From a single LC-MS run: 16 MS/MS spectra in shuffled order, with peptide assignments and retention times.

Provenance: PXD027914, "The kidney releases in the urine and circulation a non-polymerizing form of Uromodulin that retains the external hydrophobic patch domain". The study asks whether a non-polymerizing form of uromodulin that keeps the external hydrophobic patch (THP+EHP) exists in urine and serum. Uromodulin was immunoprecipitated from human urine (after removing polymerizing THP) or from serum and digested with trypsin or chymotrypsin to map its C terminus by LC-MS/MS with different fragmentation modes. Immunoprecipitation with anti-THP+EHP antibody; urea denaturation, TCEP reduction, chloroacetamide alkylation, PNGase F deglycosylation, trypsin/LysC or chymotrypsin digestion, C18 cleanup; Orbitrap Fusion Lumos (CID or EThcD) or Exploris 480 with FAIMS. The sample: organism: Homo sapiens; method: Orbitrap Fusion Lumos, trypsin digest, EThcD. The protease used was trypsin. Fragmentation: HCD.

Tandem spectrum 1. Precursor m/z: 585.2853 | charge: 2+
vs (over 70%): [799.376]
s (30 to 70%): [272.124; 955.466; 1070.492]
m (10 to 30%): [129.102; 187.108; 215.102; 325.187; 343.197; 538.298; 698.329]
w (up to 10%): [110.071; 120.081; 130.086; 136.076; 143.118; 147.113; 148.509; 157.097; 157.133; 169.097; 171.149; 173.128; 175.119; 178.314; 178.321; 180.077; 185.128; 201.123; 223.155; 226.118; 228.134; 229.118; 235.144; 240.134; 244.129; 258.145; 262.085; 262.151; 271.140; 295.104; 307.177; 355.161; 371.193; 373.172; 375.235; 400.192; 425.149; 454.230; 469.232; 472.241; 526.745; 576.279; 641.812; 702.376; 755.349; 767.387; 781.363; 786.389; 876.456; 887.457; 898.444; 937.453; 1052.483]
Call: VDGVTC[Carbamidomethyl]YLSR (99%)
Fragment ions: y1 at 175.119, y2 at 262.151, y3 at 375.235, y4 at 538.298, y5 at 698.329, y6 at 799.376, y6++ at 400.192, y7 at 898.444, y8 at 955.466, y9 at 1070.492, b2 at 215.102, b3 at 272.124, b4 at 371.193, b5 at 472.241, y6-H2O at 781.363, y8-H2O at 937.453, y8-H2O++ at 469.232, y9-H2O at 1052.483, y9-H2O++ at 526.745, b5-H2O at 454.230, a2 at 187.108, a3 at 244.129, a4 at 343.197, p-H2O++ at 576.279, int(GV-CO) at 129.102, int(GV) at 157.097, int(VT-CO) at 173.128, int(VT) at 201.123, int(GVT-H2O) at 240.134, int(GVT) at 258.145, int(TC[Carbamidomethyl]) at 262.085, int(DGVT) at 373.172, int(TC[Carbamidomethyl]Y) at 425.149, Y immonium at 136.076
RT: 57.6 min

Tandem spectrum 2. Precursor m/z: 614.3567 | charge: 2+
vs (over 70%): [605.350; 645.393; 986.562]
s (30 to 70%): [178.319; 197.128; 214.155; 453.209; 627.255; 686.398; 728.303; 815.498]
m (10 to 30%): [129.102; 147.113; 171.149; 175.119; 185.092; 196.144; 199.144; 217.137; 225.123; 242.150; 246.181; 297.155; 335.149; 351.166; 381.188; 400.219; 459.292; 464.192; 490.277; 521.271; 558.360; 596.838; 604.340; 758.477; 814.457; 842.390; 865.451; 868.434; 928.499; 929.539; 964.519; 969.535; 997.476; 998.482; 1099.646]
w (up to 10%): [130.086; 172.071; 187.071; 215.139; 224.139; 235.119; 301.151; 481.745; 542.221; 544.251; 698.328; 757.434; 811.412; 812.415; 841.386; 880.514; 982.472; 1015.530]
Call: QLGNGISVNVVK (99%)
Fragment ions: y1 at 147.113, y2 at 246.181, y4 at 459.292, y5 at 558.360, y6 at 645.393, y7 at 758.477, y8 at 815.498, y9 at 929.539, y10 at 986.562, y11 at 1099.646, b2 at 242.150, y1-H2O at 129.102, y1-NH3 at 130.086, y10-NH3 at 969.535, b2-H2O at 224.139, b2-NH3 at 225.123, b5-NH3 at 453.209, b9-H2O at 865.451, b10-H2O at 964.519, a2 at 214.155, p-H2O++ at 605.350, int(VV-CO) at 171.149, int(GN) at 172.071, int(VV) at 199.144, int(SVN) at 301.151, int(SVNV) at 400.219
RT: 59.2 min

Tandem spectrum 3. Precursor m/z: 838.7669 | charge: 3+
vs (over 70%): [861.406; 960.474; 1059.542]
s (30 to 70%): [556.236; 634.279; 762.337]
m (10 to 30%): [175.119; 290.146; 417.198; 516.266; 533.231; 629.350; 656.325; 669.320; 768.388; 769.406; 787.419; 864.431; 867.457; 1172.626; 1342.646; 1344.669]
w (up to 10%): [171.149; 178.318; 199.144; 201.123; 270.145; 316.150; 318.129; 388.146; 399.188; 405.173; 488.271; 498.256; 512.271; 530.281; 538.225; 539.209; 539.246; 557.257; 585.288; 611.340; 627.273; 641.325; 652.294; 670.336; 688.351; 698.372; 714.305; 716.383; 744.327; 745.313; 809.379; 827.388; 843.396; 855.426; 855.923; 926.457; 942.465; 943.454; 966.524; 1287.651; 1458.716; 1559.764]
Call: VTSEVLSAPATNGDIVVVQTQDDR (90%)
Fragment ions: y1 at 175.119, y2 at 290.146, y3 at 405.173, y4 at 533.231, y5 at 634.279, y6 at 762.337, y7 at 861.406, y8 at 960.474, y9 at 1059.542, y10 at 1172.626, y11 at 1287.651, y12 at 1344.669, y13 at 1458.716, y14 at 1559.764, y16++ at 864.431, b2 at 201.123, b4 at 417.198, b5 at 516.266, b6 at 629.350, b7 at 716.383, b8 at 787.419, b14 at 1342.646, y3-NH3 at 388.146, y6-H2O at 744.327, y6-NH3 at 745.313, y7-H2O at 843.396, y8-H2O at 942.465, y16-H2O++ at 855.426, y16-NH3++ at 855.923, b3-H2O at 270.145, b4-H2O at 399.188, b5-H2O at 498.256, b6-H2O at 611.340, b7-H2O at 698.372, b8-H2O at 769.406, a5 at 488.271, int(VV-CO) at 171.149, int(VV) at 199.144, int(SEV) at 316.150, int(TSE) at 318.129, int(PATNGD) at 556.236
RT: 98.4 min

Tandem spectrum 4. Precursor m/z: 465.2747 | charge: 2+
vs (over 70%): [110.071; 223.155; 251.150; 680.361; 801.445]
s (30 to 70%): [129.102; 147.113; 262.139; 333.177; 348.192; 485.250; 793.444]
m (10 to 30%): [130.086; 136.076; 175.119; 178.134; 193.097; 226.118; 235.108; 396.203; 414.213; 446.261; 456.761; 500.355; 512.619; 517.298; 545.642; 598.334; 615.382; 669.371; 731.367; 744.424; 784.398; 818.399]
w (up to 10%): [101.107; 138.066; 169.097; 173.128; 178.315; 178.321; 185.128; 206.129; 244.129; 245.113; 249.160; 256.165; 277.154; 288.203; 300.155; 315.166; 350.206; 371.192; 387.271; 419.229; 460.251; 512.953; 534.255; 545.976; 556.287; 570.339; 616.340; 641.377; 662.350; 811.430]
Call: KGEDLVLR (99%)
Fragment ions: y1 at 175.119, y2 at 288.203, y3 at 387.271, y4 at 500.355, y5 at 615.382, y6 at 744.424, y7 at 801.445, b3 at 315.166, b2-NH3 at 169.097, a1 at 101.107, p-NH3++ at 456.761
Likely also present: HLYALADK/2 at m/z 465.76, with y1 at 147.113, b2 at 251.150, y2 at 262.139, y3 at 333.177, b3 at 414.213, y4 at 446.261, b4 at 485.250, y5 at 517.298, b5 at 598.334, b6 at 669.371, y6 at 680.361, b7 at 784.398, y7 at 793.444
RT: 18.6 min

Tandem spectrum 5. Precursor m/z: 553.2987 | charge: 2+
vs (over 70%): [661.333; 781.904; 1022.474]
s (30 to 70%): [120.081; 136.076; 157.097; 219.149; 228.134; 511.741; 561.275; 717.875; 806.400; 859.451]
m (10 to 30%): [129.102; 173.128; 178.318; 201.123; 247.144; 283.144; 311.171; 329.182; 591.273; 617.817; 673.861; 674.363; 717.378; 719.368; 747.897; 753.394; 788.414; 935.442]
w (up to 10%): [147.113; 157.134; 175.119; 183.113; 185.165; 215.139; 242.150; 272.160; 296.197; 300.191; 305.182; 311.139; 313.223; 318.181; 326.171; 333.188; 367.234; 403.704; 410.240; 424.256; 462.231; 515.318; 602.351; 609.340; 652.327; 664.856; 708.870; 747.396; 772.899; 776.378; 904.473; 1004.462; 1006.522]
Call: VFAADSPISAK (99%)
Fragment ions: y1 at 147.113, y3 at 305.182, y5 at 515.318, y6 at 602.351, y7 at 717.378, y8 at 788.414, y9 at 859.451, y10 at 1006.522, b2 at 247.144, b3 at 318.181, b6 at 591.273, y1-H2O at 129.102, y2-NH3 at 201.123, a2 at 219.149, int(ISA) at 272.160, F immonium at 120.081
RT: 47.8 min

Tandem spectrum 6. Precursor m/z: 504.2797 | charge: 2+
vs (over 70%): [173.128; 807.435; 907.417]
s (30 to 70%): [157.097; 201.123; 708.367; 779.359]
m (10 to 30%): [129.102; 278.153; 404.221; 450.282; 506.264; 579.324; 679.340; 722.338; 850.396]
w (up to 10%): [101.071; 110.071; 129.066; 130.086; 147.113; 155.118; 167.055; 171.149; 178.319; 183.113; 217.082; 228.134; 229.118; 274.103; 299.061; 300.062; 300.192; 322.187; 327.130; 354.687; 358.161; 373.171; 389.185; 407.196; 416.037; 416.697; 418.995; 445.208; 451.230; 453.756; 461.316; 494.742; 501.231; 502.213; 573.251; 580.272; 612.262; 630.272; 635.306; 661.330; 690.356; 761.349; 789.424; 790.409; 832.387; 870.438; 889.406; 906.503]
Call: TVVEEFRK (99%)
Fragment ions: y1 at 147.113, y3 at 450.282, y4 at 579.324, y5 at 708.367, y5++ at 354.687, y6 at 807.435, y6++ at 404.221, y7 at 906.503, y7++ at 453.756, b2 at 201.123, b3 at 300.192, y1-H2O at 129.102, y1-NH3 at 130.086, y5-H2O at 690.356, y6-H2O at 789.424, y6-NH3 at 790.409, b2-H2O at 183.113, a2 at 173.128, int(VE) at 229.118, int(VEE) at 358.161
Likely also present: VGAGSEVEMK/2 at m/z 503.75, with b2 at 157.097, b3 at 228.134, y2 at 278.153, y3 at 407.196, b6 at 501.231, y4 at 506.264, y5 at 635.306, y6 at 722.338, y7 at 779.359, y8 at 850.396, y9 at 907.417
RT: 18.3 min

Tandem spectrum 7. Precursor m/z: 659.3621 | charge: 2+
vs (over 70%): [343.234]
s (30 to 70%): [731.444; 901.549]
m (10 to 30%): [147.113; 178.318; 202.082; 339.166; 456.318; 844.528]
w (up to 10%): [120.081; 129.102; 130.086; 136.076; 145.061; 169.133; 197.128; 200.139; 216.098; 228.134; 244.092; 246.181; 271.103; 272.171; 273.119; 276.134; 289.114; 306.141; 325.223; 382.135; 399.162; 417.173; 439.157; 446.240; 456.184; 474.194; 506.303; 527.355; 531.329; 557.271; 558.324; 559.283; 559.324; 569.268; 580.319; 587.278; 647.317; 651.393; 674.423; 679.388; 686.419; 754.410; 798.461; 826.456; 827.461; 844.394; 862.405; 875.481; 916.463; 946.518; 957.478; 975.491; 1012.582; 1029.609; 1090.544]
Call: SGGSQGIGFAIPVK (99%)
Fragment ions: y1 at 147.113, y2 at 246.181, y3 at 343.234, y4 at 456.318, y5 at 527.355, y6 at 674.423, y7 at 731.444, y8 at 844.528, y9 at 901.549, y10 at 1029.609, b2 at 145.061, b3 at 202.082, b4 at 289.114, b5 at 417.173, b6 at 474.194, b7 at 587.278, b10 at 862.405, b11 at 975.491, y1-H2O at 129.102, y1-NH3 at 130.086, y3-H2O at 325.223, y10-NH3 at 1012.582, b4-H2O at 271.103, b5-H2O at 399.162, b6-H2O at 456.184, b7-H2O at 569.268, b10-H2O at 844.394, b11-H2O at 957.478, a7 at 559.283, int(PV-CO) at 169.133, int(PV) at 197.128, int(SQ) at 216.098, int(GIG) at 228.134, int(GSQ) at 273.119, int(GFA) at 276.134, F immonium at 120.081
RT: 79.5 min

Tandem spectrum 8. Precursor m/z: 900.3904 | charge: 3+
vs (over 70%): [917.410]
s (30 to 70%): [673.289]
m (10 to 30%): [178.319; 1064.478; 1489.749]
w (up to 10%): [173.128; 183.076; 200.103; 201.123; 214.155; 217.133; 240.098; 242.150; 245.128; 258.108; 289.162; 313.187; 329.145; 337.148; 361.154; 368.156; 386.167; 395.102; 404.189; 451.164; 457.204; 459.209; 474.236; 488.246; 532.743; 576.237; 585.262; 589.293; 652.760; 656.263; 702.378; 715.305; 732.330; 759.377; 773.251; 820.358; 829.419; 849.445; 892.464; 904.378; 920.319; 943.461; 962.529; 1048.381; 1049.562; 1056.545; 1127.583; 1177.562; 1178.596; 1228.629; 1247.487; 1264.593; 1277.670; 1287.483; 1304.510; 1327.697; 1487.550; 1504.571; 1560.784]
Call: AQEQQFGDNNDGMSLFPFPGDDNR (99%)
Fragment ions: y2 at 289.162, y3 at 404.189, y5 at 576.237, y6 at 673.289, y6++ at 337.148, y7 at 820.358, y8 at 917.410, y8++ at 459.209, y9 at 1064.478, y9++ at 532.743, y10 at 1177.562, y11 at 1264.593, b2 at 200.103, b3 at 329.145, b4 at 457.204, b5 at 585.262, b6 at 732.330, b8 at 904.378, b11 at 1247.487, b12 at 1304.510, y6-NH3 at 656.263, b2-NH3 at 183.076, b6-NH3 at 715.305, b12-NH3 at 1287.483, b14-H2O at 1504.571, int(SL-CO) at 173.128, int(SL) at 201.123, int(FP-CO) at 217.133, int(QE-H2O) at 240.098, int(FP) at 245.128, int(QE) at 258.108, int(QEQ-H2O) at 368.156, int(QEQ) at 386.167
RT: 131.7 min

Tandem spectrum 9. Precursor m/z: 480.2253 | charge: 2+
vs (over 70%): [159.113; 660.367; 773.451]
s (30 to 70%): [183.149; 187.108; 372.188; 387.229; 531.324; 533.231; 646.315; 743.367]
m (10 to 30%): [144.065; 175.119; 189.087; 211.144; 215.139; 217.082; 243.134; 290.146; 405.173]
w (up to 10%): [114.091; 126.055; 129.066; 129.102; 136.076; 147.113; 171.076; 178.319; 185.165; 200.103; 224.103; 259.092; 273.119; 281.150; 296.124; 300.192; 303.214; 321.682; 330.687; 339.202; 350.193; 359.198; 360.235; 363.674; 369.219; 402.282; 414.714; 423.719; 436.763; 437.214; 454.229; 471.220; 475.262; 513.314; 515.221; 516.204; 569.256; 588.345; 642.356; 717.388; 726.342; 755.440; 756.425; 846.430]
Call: DTPIQDDR (99%)
Fragment ions: y1 at 175.119, y2 at 290.146, y3 at 405.173, y4 at 533.231, y5 at 646.315, y6 at 743.367, y6++ at 372.188, b2 at 217.082, y2-NH3 at 273.119, y4-H2O at 515.221, y4-NH3 at 516.204, y6-NH3 at 726.342, y6-NH3++ at 363.674, b3-H2O at 296.124, a2 at 189.087, p-H2O++ at 471.220, int(PIQ) at 339.202, int(PIQD) at 454.229, int(PIQDD) at 569.256
Likely also present: SVIEEVKR/2 at m/z 480.28, with b2 at 187.108, b3 at 300.192, y2 at 303.214, y3 at 402.282, y4 at 531.324, y5 at 660.367, y6 at 773.451
RT: 14.6 min

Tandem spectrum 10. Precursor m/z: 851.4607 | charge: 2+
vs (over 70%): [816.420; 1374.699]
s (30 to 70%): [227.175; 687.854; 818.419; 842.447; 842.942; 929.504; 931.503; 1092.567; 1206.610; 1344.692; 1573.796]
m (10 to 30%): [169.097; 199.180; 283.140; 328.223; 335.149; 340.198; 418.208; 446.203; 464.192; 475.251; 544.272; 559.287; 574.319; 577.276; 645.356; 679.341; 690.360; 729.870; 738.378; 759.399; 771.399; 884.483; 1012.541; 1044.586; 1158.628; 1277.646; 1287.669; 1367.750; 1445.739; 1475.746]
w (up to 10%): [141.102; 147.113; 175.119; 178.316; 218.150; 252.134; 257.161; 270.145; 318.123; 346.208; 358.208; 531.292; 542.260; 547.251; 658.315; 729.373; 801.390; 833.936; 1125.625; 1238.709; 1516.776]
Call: LLTPANYIGNAVEQAK (99%)
Fragment ions: y1 at 147.113, y2 at 218.150, y3 at 346.208, y4 at 475.251, y5 at 574.319, y6 at 645.356, y7 at 759.399, y8 at 816.420, y9 at 929.504, y10 at 1092.567, y11 at 1206.610, y12 at 1277.646, y13 at 1374.699, y13++ at 687.854, y14 at 1475.746, y14++ at 738.378, b2 at 227.175, b3 at 328.223, y13-NH3++ at 679.341, y14-H2O++ at 729.373, y14-NH3++ at 729.870, a2 at 199.180, p-NH3++ at 842.942, int(PA-CO) at 141.102, int(PA) at 169.097, int(TPA-H2O) at 252.134, int(TPA) at 270.145, int(PAN) at 283.140, int(PANY) at 446.203, int(PANYI) at 559.287
Likely also present: KGATGENLLQLLEC[Carbamidomethyl]R/2 at m/z 851.46, with y1 at 175.119, b3 at 257.161, y2 at 335.149, b4 at 358.208, y3 at 464.192, b6 at 544.272, y4 at 577.276, b7 at 658.315, y5 at 690.360, b8 at 771.399, y6 at 818.419, b9 at 884.483, y7 at 931.503, b10 at 1012.541, y8 at 1044.586, b11 at 1125.625, y9 at 1158.628, b12 at 1238.709, y10 at 1287.669, y11 at 1344.692, b13 at 1367.750, y12 at 1445.739, y13 at 1516.776, y14 at 1573.796
RT: 100.4 min

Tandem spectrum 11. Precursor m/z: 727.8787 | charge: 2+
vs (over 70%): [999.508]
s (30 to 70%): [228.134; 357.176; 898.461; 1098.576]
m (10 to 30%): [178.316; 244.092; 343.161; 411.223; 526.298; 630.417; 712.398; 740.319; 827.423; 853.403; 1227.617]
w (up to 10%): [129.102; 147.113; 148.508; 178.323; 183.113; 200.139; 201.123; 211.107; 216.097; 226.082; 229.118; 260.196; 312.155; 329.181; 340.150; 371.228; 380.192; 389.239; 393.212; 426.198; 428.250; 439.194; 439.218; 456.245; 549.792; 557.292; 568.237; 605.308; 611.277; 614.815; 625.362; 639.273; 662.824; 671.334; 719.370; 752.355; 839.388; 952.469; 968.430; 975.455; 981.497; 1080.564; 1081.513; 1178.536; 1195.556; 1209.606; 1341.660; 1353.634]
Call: INEVTADSVHEIK (99%)
Fragment ions: y1 at 147.113, y2 at 260.196, y3 at 389.239, y4 at 526.298, y5 at 625.362, y6 at 712.398, y7 at 827.423, y8 at 898.461, y9 at 999.508, y10 at 1098.576, y10++ at 549.792, y11 at 1227.617, y12 at 1341.660, y12++ at 671.334, b2 at 228.134, b3 at 357.176, b4 at 456.245, b5 at 557.292, b11 at 1195.556, y1-H2O at 129.102, y3-H2O at 371.228, y9-H2O at 981.497, y10-H2O at 1080.564, y11-H2O at 1209.606, y11-H2O++ at 605.308, y12-NH3++ at 662.824, b2-NH3 at 211.107, b3-NH3 at 340.150, b4-NH3 at 439.218, b11-NH3 at 1178.536, a2 at 200.139, a3 at 329.181, a4 at 428.250, int(VT-H2O) at 183.113, int(VT) at 201.123, int(NE-CO) at 216.097, int(NE-H2O) at 226.082, int(EV) at 229.118, int(NE) at 244.092, int(NEV) at 343.161, int(HEI) at 380.192, int(DSVH) at 439.194
RT: 36.4 min

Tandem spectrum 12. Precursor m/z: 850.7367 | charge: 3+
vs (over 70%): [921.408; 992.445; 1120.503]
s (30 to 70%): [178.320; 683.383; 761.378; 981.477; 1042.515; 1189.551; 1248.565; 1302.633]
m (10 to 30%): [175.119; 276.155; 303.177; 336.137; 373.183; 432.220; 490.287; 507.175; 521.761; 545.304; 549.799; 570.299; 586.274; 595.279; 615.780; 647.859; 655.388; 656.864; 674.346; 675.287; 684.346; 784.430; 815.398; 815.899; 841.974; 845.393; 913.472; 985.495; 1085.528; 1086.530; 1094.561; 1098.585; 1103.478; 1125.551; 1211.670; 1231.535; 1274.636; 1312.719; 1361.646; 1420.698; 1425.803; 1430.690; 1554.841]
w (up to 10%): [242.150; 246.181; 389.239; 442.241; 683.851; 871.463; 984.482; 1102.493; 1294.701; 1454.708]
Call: GREVQITEEM[Oxidation]IQQAC[Carbamidomethyl]SELEQR (99%)
Fragment ions: y1 at 175.119, y2 at 303.177, y3 at 432.220, y4 at 545.304, y5 at 674.346, y6 at 761.378, y7 at 921.408, y8 at 992.445, y9 at 1120.503, y10 at 1248.565, y11 at 1361.646, b4 at 442.241, b5 at 570.299, b6 at 683.383, b7 at 784.430, b8 at 913.472, b9 at 1042.515, b9++ at 521.761, b10 at 1189.551, b10++ at 595.279, b11 at 1302.633, b12 at 1430.690, b14++ at 815.398, y9-H2O at 1102.493, y9-NH3 at 1103.478, y10-NH3 at 1231.535, y10-H2O++ at 615.780, b10-CH4SO at 1125.551, b10-H2O++ at 586.274, a6 at 655.388, a11 at 1274.636, int(QI) at 242.150, int(TEEM[Oxidation]) at 507.175, b14++ M+1 at 815.899
Likely also present: RTDGNITLNLLTLEK/2 at m/z 850.98, with y2 at 276.155, b3 at 373.183, y3 at 389.239, y4 at 490.287, b8 at 871.463, b10 at 1098.585, b11 at 1211.670, b12 at 1312.719, b13 at 1425.803, b14 at 1554.841
RT: 96.2 min

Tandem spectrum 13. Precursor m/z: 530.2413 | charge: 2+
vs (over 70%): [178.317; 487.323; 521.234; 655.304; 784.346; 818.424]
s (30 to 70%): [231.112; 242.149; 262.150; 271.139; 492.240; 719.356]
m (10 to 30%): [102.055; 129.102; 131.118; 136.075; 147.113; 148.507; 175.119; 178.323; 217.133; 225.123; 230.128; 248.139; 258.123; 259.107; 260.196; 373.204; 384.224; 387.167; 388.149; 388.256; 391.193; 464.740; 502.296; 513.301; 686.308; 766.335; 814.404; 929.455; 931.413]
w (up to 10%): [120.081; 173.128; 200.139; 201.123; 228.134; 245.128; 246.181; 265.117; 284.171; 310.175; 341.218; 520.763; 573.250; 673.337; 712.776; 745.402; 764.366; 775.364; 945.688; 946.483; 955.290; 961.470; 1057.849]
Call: QFEYTESR (99%)
Fragment ions: y1 at 175.119, y2 at 262.150, y3 at 391.193, y4 at 492.240, y5 at 655.304, y6 at 784.346, y7 at 931.413, y6-H2O at 766.335, b2-H2O at 258.123, b2-NH3 at 259.107, b3-H2O at 387.167, b3-NH3 at 388.149, a2 at 248.139, p-H2O++ at 521.234, E immonium at 102.055, F immonium at 120.081, Y immonium at 136.075
RT: 23.2 min

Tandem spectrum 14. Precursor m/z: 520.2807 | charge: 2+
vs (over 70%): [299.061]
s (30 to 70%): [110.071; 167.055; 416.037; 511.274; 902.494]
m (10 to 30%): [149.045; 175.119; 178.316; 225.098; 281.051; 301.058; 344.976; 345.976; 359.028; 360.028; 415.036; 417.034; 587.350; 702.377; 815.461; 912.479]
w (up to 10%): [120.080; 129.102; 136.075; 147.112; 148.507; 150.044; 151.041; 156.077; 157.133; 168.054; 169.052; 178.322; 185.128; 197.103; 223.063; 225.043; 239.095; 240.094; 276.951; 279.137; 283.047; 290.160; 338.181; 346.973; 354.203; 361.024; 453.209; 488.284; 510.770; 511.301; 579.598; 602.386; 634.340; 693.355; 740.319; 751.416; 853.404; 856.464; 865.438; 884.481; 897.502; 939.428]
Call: HSIDVVVDR (99%)
Fragment ions: y1 at 175.119, y4 at 488.284, y5 at 587.350, y6 at 702.377, y7 at 815.461, y8 at 902.494, b2 at 225.098, b3 at 338.181, b4 at 453.209, b8 at 865.438, y8-H2O at 884.481, a2 at 197.103, p-H2O++ at 511.274, H immonium at 110.071
RT: 25.6 min

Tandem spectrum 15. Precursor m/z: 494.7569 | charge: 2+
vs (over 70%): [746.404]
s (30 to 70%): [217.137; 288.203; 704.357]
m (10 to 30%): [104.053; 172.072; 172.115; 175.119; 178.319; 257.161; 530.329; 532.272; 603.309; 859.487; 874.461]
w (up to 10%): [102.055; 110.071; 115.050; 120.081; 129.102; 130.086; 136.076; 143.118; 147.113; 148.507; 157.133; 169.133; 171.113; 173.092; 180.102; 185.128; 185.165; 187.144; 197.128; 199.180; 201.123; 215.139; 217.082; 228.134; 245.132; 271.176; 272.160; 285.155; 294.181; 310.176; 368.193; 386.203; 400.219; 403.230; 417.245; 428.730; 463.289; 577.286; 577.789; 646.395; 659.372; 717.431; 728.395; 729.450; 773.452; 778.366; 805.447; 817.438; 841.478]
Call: NGLTDAELR (98%)
Fragment ions: y1 at 175.119, y2 at 288.203, y3 at 417.245, y5 at 603.309, y6 at 704.357, y7 at 817.438, y8 at 874.461, b2 at 172.072, b3 at 285.155, b4 at 386.203, y2-NH3 at 271.176, y3-NH3 at 400.219, y8-H2O++ at 428.730, b4-H2O at 368.193, a3 at 257.161, int(GLT) at 272.160, E immonium at 102.055
RT: 65.3 min

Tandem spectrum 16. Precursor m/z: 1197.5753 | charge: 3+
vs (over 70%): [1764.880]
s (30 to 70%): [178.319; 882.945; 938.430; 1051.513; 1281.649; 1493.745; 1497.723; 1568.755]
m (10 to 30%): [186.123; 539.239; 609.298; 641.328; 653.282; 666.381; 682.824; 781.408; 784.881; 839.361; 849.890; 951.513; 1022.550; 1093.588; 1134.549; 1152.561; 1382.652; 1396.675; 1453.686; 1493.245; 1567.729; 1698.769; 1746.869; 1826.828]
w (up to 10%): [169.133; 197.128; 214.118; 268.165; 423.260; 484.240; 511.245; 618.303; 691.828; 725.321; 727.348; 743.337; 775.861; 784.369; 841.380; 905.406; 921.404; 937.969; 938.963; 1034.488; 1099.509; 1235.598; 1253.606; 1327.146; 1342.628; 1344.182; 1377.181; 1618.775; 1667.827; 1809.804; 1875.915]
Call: NVMGHNWVLTTEANMQPVATDGMAAGIDKDYLK (99%)
Fragment ions: y3 at 423.260, y5 at 666.381, y6 at 781.408, y8 at 951.513, y9 at 1022.550, y10 at 1093.588, y12 at 1281.649, y12++ at 641.328, y13 at 1396.675, y14 at 1497.723, y15 at 1568.755, y15++ at 784.881, y16 at 1667.827, y17 at 1764.880, y17++ at 882.945, y25++ at 1327.146, b2 at 214.118, b5 at 539.239, b6 at 653.282, b7 at 839.361, b8 at 938.430, b9 at 1051.513, b10 at 1152.561, b11 at 1253.606, b12 at 1382.652, b12++ at 691.828, b13 at 1453.686, b13++ at 727.348, b14 at 1567.729, b14++ at 784.369, b15 at 1698.769, b15++ at 849.890, b16 at 1826.828, y17-H2O at 1746.869, y18-NH3 at 1875.915, y18-H2O++ at 937.969, b8-NH3 at 921.404, b9-NH3 at 1034.488, b10-H2O at 1134.549, b11-H2O at 1235.598, b11-H2O++ at 618.303, b12-H2O++ at 682.824, b14-NH3++ at 775.861, b15-NH3++ at 841.380, b16-NH3 at 1809.804, b16-NH3++ at 905.406, a2 at 186.123, a5 at 511.245, int(PV-CO) at 169.133, int(PV) at 197.128, int(PVA) at 268.165, int(PVATD) at 484.240
RT: 123.7 min